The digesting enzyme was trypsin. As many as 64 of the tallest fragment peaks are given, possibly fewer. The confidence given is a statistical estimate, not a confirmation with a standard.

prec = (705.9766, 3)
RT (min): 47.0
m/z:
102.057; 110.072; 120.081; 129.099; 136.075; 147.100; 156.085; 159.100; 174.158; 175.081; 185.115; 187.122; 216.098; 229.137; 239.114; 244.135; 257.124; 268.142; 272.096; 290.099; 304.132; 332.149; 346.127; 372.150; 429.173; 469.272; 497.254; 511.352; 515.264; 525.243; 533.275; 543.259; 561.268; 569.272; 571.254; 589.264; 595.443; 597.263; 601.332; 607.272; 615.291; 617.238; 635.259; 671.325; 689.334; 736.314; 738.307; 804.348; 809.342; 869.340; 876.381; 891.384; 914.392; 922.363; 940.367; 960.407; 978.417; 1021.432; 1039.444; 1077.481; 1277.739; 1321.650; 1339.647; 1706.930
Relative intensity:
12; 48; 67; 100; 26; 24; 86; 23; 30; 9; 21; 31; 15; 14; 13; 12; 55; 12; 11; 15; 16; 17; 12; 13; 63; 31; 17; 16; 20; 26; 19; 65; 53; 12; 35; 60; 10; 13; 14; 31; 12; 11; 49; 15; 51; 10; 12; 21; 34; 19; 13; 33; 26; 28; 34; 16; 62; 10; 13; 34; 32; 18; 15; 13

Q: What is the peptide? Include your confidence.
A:
#1 GVM(+15.99)GYTEDAVVSSDFLGDTH (prob. 99%)

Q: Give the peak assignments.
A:
110.07 immonium H
120.08 immonium F
136.08 immonium Y
239.11 y2-H2O+
257.12 y2+
290.10 int SSD
304.13 b3+
346.13 int TED
372.15 y3+
429.17 y4+
561.27 b6-CH4SO+
615.29 y12-H2O++
671.33 y6-H2O+
689.33 y6+
804.35 y7+
869.34 b8+
891.38 y8+
922.36 b9-H2O+
940.37 b9+
960.41 y9-H2O+
978.42 y9+
1021.43 b10-H2O+
1039.44 b10+
1077.48 y10+

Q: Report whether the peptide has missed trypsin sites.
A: Missed sites: 0.

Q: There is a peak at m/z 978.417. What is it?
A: Identity of m/z 978.417: y9+ - the last 9 residues (SSDFLGDTH), charge 1+.